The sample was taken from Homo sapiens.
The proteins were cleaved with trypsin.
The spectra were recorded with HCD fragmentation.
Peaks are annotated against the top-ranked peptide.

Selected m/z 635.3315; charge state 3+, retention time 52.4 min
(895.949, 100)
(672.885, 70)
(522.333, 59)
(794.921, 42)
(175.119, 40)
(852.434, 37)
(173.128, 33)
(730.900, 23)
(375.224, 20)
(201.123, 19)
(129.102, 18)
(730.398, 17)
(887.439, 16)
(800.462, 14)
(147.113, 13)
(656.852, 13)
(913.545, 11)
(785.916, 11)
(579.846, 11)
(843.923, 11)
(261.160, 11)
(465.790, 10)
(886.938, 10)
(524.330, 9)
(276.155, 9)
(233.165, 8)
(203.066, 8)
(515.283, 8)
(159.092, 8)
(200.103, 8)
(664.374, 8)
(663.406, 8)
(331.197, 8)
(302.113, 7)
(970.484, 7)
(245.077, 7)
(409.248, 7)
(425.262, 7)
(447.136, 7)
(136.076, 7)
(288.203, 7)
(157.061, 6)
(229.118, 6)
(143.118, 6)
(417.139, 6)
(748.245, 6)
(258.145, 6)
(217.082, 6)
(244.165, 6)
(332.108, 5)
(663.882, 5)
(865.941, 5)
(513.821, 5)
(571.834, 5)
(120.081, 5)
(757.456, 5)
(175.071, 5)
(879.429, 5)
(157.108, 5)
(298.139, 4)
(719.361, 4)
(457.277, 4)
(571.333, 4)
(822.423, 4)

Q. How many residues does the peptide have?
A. Length: 15 residues.

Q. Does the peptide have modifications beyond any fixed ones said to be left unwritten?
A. No.

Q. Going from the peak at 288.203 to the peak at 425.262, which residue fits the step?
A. Delta = 137.059; match: histidine (H) (residue mass 137.059).

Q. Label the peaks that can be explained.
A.
* 157.108 = y_1-H2O
* 159.092 = imm(W)
* 173.128 = a_2
* 175.071 = SD-CO internal
* 175.119 = y_1
* 201.123 = b_2
* 203.066 = SD internal
* 217.082 = DE-CO internal
* 229.118 = DI internal
* 245.077 = DE internal
* 288.203 = y_2
* 298.139 = b_3-H2O
* 302.113 = DW internal
* 332.108 = SDE internal
* 409.248 = y_6 2+
* 417.139 = DWD internal
* 425.262 = y_3
* 447.136 = SDED internal
* 457.277 = y_7-NH3 2+
* 465.790 = y_7 2+
* 513.821 = y_8-NH3 2+
* 522.333 = y_8 2+
* 524.330 = y_4
* 571.333 = y_9-NH3 2+
* 571.834 = y_9-NH3 2+ iso1
* 579.846 = y_9 2+
* 663.406 = y_5-NH3
* 663.882 = y_10-H2O 2+
* 664.374 = y_10-NH3 2+
* 672.885 = y_10 2+
* 730.398 = y_11 2+
* 730.900 = y_11 2+ iso1
* 785.916 = y_12-H2O 2+
* 794.921 = y_12 2+
* 800.462 = y_6-NH3
* 843.923 = y_13-NH3 2+
* 852.434 = y_13 2+
* 886.938 = y_14-H2O 2+
* 887.439 = y_14-NH3 2+
* 895.949 = y_14 2+
* 913.545 = y_7-NH3

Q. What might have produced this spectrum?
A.
  ISDEDWDIIHRVHLR (prob. 99%)

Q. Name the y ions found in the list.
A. y1, y2, y3, y4, y6, y7, y8, y9, y10, y11, y12, y13 and y14.

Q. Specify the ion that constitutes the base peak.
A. m/z 895.949: y_14 2+, the last 14 residues (SDEDWDIIHRVHLR), charge 2+.

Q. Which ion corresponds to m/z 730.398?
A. The peak at m/z 730.398 belongs to y_11 2+, i.e. the last 11 residues (DWDIIHRVHLR), charge 2+.